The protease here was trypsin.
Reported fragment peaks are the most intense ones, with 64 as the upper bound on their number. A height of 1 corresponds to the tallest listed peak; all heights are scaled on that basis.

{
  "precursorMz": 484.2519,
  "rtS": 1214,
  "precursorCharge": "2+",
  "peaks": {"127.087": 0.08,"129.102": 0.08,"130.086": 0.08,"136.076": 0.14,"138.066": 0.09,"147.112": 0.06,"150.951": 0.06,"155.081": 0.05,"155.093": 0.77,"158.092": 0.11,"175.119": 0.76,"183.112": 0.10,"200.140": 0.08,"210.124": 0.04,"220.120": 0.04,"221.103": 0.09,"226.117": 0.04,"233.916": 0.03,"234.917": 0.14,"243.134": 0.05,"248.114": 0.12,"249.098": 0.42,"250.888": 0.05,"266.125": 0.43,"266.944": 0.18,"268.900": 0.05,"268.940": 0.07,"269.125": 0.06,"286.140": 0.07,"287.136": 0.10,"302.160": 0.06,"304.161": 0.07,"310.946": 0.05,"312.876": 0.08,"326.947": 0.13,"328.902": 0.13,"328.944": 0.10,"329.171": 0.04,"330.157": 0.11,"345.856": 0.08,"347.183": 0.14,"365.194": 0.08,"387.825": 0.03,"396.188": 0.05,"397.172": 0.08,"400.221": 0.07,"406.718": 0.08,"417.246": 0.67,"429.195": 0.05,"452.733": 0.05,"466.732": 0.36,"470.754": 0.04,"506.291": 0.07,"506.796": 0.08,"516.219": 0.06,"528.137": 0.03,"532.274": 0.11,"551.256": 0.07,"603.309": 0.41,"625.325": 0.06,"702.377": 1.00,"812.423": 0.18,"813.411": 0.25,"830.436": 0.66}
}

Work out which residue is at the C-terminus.
Residue: arginine (R).

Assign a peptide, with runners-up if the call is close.
HQVADLER
Confidence: almost certain, 99%
Other possibilities: none found

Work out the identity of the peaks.
175.119 is y1 | 304.161 is y2 | 417.246 is y3 | 532.274 is y4 | 603.309 is y5 | 302.160 is y5(2+) | 702.377 is y6 | 830.436 is y7 | 266.125 is b2 | 365.194 is b3 | 551.256 is b5 | 158.092 is y1-NH3 | 287.136 is y2-NH3 | 400.221 is y3-NH3 | 812.423 is y7-H2O | 813.411 is y7-NH3 | 406.718 is y7-H2O(2+) | 248.114 is b2-H2O | 249.098 is b2-NH3 | 347.183 is b3-H2O | 243.134 is int LE | 286.140 is int VAD | 429.195 is int ADLE

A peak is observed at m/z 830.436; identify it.
The annotation at m/z 830.436 is y7, which stands for the last 7 residues (QVADLER), charge 1+.

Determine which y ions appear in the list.
y1, y2, y3, y4, y5, y6 and y7.

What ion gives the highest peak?
m/z 702.377: y6, the last 6 residues (VADLER), charge 1+.